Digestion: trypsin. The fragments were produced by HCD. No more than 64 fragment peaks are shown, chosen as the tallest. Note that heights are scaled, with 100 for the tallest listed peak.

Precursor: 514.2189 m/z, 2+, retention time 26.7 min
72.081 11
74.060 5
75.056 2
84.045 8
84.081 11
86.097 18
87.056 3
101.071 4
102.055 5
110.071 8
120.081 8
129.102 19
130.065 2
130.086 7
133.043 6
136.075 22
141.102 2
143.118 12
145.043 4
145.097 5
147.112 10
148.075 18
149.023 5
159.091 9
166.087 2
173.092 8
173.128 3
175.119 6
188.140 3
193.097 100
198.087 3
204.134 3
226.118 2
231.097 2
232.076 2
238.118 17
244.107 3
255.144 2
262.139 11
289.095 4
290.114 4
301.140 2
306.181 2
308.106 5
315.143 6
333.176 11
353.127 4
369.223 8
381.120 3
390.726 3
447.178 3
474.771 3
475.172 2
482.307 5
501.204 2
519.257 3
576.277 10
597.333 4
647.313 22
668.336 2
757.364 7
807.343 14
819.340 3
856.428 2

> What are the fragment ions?
| m/z | ion |
|---|---|
| 84.08 | immonium K-17 |
| 129.10 | y1-18 |
| 130.09 | y1-17 |
| 133.04 | immonium C(cam) |
| 136.08 | immonium Y |
| 147.11 | y1 |
| 159.09 | immonium W |
| 193.10 | a1 |
| 232.08 | C[Carbamidomethyl]A internal |
| 244.11 | GW internal |
| 262.14 | y2 |
| 289.10 | C[Carbamidomethyl]AG internal |
| 315.14 | AGW internal |
| 333.18 | y3 |
| 353.13 | a2 |
| 381.12 | b2 |
| 475.17 | C[Carbamidomethyl]AGW internal |
| 519.26 | y4 |
| 576.28 | y5 |
| 647.31 | y6 |
| 807.34 | y7 |

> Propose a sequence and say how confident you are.
1. [Carbamidomethyl]-YC[Carbamidomethyl]AGWADK (90%)

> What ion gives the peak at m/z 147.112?
At m/z 147.112: y1, corresponding to the last residue (K), charge 1+.

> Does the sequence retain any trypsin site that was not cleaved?
Count: 0.

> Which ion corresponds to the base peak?
The ion a1 gives the peak at m/z 193.097; it corresponds to the first residue (Y), charge 1+, minus CO.

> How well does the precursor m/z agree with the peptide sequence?
That is an error of +0.3 ppm, since the calculated m/z is 514.2187.